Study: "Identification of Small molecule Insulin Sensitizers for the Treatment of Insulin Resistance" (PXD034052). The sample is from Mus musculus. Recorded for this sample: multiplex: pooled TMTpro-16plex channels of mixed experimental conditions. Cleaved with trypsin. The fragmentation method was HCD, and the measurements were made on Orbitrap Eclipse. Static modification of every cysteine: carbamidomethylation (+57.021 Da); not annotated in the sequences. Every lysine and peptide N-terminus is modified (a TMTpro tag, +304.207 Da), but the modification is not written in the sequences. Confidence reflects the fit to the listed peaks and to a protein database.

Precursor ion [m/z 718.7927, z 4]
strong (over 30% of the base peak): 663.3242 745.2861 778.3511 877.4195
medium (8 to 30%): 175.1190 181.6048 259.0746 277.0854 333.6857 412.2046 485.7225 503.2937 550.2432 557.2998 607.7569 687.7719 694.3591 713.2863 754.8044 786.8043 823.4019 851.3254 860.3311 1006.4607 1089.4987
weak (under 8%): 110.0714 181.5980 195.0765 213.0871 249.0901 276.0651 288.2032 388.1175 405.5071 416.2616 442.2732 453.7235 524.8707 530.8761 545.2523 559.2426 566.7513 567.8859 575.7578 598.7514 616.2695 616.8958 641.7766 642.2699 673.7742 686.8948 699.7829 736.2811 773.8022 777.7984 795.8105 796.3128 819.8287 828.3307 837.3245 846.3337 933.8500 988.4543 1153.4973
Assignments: {"y(1) +R": 175.12, "y(2) +L": 288.20, "y(3) +Q": 416.26, "y(4) +S": 503.29, "y(5) +C": 663.32, "y(6) +D": 778.35, "y(7) +V": 877.42, "y(8) +E": 1006.46, "y(9) +M[+15.9949]": 1153.50, "y(10)(2+) +E": 641.78, "b(1) +H": 442.27, "b(2) +D": 557.30, "b(3) +H": 694.36, "b(4) +E": 823.40, "b(4)(2+)": 412.20, "b(5)(2+) +M[+15.9949]": 485.72, "b(6)(2+) +E": 550.24, "b(7)(2+) +D": 607.76, "b(7)(3+)": 405.51, "b(8)(2+) +C": 687.77, "b(9)(2+) +D": 745.29, "b(10)(2+) +T": 795.81, "b(10)(3+)": 530.88, "b(11)(2+) +E": 860.33, "b(12)(2+) +M[+15.9949]": 933.85, "y(8)-18": 988.45, "y(9)-64": 1089.50, "b(7)-18(2+)": 598.75, "b(9)-18(2+)": 736.28, "b(10)-18(2+)": 786.80, "b(11)-18(2+)": 851.33, "EM[+15.9949]-28 internal": 249.09, "EM[+15.9949]-18 internal": 259.07, "DC internal": 276.07, "EM[+15.9949] internal": 277.09, "imm. H": 110.07, "b(10)(2+) M+1": 796.31}
Putative IDs:
1. HDHEM[+15.9949]EDCDTEM[+15.9949]EVDCSQLR (prob. 0.99)
Chemical formula: C105[13C]7H175N31[15N]2O47S4
Precursor error: +1.4 ppm
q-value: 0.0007
Protein: Ran-binding protein 9 (Ranbp9, P69566)
Residues the ladder does not order: none